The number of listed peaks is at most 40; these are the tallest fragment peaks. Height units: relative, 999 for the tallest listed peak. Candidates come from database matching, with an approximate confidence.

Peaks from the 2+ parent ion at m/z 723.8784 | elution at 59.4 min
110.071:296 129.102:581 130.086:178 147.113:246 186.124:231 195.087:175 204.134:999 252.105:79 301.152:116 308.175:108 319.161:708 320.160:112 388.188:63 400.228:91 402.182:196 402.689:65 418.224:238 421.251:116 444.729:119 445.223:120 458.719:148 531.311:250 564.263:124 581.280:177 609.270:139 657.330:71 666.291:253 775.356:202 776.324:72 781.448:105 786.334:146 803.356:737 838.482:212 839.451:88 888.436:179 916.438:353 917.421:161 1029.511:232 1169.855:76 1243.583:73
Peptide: (-17.03)-QFVNHGHILVDGK
How sure: 99%
Calculated monoisotopic mass: 1445.7415 Da
Error: +0.5 ppm
Explained intensity: 81%
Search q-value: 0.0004
Source protein: Small ribosomal subunit protein uS4 (rpsD, Q04MZ3)
Residues: 113-125
Organism: Streptococcus pneumoniae
Neutral mass: 1445.742 Da
Fragment assignments:
ion	m/z
imm. H	110.071
y1-H2O	129.102
y1-NH3	130.086
y1	147.113
y2-H2O	186.124
internal HG	195.087
y2	204.134
y3-H2O	301.152
y3	319.161
b7²⁺	402.182
y4	418.224
internal GHIL	421.251
b8²⁺	458.719
y5	531.311
a5	581.280
b5	609.270
b6	666.291
a7	775.356
y7	781.448
b7-NH3	786.334
b7	803.356
y8	838.482
b8	916.438
b9	1029.511

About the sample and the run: The study covers Streptococcus pneumoniae TIGR4 and Streptococcus pneumoniae D39. Digestion was done with trypsin. For these measurements the instrument was Q Exactive HF and fragmentation was done by HCD.